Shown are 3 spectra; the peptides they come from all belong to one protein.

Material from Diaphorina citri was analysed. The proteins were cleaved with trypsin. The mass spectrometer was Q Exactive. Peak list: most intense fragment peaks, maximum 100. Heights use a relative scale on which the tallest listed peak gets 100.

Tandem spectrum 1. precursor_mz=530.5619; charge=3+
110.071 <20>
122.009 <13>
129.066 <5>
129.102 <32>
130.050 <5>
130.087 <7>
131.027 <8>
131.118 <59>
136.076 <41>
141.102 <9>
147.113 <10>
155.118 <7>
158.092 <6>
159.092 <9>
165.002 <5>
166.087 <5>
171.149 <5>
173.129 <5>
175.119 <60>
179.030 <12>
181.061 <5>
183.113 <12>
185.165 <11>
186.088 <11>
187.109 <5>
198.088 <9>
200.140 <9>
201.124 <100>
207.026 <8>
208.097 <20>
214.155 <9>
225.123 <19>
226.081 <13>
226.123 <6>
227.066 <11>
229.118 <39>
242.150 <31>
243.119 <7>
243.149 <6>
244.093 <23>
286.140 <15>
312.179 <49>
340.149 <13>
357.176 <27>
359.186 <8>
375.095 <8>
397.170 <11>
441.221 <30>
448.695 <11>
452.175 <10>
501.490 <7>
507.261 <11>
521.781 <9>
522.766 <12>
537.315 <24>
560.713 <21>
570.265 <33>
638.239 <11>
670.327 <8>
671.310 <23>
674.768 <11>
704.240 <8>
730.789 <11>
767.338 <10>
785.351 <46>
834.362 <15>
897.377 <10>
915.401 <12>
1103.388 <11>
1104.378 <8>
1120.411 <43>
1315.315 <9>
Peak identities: 110.071 -> imm(H), 158.092 -> y1-NH3, 175.119 -> y1, 214.155 -> a2, 225.123 -> b2-NH3, 242.150 -> b2, 286.140 -> internal-DIG, 312.179 -> y2, 340.149 -> b3-NH3, 357.176 -> b3, 441.221 -> y3, 448.695 -> y7-H2O^2, 560.713 -> y9^2, 570.265 -> y4, 671.310 -> y5, 674.768 -> y11^2, 767.338 -> y6-H2O, 785.351 -> y6, 897.377 -> y7-NH3, 1103.388 -> y9-NH3, 1120.411 -> y9
Leading candidate: LQDIGC[+45.9877]ENTEEHR
Probability correct: 0.99

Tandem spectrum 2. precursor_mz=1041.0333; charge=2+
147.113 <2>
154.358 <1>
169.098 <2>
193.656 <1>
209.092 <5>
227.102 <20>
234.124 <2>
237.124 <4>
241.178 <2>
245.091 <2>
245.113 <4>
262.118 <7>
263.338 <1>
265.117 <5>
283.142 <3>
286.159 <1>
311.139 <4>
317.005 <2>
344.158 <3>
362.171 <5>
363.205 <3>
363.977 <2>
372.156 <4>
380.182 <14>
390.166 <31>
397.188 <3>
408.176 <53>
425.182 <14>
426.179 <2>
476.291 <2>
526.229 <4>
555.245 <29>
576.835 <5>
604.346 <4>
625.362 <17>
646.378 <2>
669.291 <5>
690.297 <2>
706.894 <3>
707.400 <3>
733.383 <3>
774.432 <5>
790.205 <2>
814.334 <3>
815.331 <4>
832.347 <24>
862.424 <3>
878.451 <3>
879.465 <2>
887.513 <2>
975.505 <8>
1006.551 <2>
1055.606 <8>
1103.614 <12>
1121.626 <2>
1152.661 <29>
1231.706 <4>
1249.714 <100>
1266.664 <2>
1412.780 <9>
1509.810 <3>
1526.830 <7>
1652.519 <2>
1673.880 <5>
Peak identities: 147.113 -> y1, 169.098 -> internal-PA, 227.102 -> b2-H2O, 234.124 -> internal-FN-CO, 237.124 -> internal-TY-CO, 245.113 -> b2, 262.118 -> internal-FN, 265.117 -> internal-TY, 283.142 -> internal-YF-CO, 311.139 -> internal-YF, 363.205 -> internal-PPPA, 380.182 -> a3, 390.166 -> b3-H2O, 408.176 -> b3, 425.182 -> internal-YFN, 526.229 -> internal-TYFN, 555.245 -> b4, 576.835 -> y10^2, 604.346 -> internal-PPPALQ, 625.362 -> y11^2, 646.378 -> y5, 669.291 -> b5, 706.894 -> y12^2, 707.400 -> y12^2 M+1, 774.432 -> y6, 814.334 -> b6-H2O, 815.331 -> b6-NH3, 832.347 -> b6, 887.513 -> y7, 1055.606 -> y9, 1152.661 -> y10, 1231.706 -> y11-H2O, 1249.714 -> y11, 1412.780 -> y12, 1509.810 -> y13-NH3, 1526.830 -> y13, 1673.880 -> y14
Leading candidate: [+42.0106]-TTYFNYPPPALQEELKK
Probability correct: 0.99

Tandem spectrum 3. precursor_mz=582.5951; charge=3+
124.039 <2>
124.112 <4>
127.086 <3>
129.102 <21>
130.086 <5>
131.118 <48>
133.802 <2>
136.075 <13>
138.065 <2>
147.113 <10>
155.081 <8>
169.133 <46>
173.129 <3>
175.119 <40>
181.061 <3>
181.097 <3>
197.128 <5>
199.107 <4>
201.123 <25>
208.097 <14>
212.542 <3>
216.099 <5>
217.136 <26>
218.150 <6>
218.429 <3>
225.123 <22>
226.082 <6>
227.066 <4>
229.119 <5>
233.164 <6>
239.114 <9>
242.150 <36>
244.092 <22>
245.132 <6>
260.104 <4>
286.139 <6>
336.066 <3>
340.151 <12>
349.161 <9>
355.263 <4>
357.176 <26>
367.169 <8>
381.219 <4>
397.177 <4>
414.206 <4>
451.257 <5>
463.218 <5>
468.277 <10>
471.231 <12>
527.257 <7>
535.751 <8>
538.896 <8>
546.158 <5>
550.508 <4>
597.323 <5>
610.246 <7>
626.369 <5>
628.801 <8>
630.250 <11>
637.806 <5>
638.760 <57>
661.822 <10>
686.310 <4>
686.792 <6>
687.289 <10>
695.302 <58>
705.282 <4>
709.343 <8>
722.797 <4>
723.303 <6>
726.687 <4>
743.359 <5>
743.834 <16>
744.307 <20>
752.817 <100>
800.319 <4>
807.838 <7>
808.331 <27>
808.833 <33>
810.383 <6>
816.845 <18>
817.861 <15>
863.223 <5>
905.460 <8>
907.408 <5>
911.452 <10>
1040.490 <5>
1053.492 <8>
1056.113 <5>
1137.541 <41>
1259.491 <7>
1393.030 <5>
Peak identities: 175.119 -> y1, 201.123 -> internal-DI-CO, 216.099 -> internal-NT, 225.123 -> b2-NH3, 229.119 -> internal-DI, 242.150 -> b2, 244.092 -> internal-QD, 286.139 -> internal-DIG, 336.066 -> internal-GC[+45.9877]E, 340.151 -> b3-NH3, 357.176 -> b3, 414.206 -> y6^2, 451.257 -> y3-NH3, 468.277 -> y3, 471.231 -> y7^2, 535.751 -> y8^2, 597.323 -> y4, 610.246 -> y9^2, 630.250 -> y10-NH3^2, 638.760 -> y10^2, 686.792 -> y11-NH3^2, 687.289 -> y11-NH3^2 M+1, 695.302 -> y11^2, 709.343 -> y5-NH3, 744.307 -> y12-NH3^2, 752.817 -> y12^2, 807.838 -> y13-H2O^2, 808.331 -> y13-NH3^2, 808.833 -> y13-NH3^2 M+1, 810.383 -> y6-NH3, 816.845 -> y13^2, 1259.491 -> y10-NH3
Leading candidate: LQDIGC[+45.9877]ENTEEHRR
Probability correct: 0.99

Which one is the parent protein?
fructose-bisphosphate aldolase (LOC103518161, A0A3Q0JFN1).

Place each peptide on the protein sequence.
TTYFNYPPPALQEELKK (2-18), LQDIGCENTEEHR (44-56), LQDIGCENTEEHRR (44-57).

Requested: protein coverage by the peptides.
Sequence coverage is 11% (31 of 273 residues).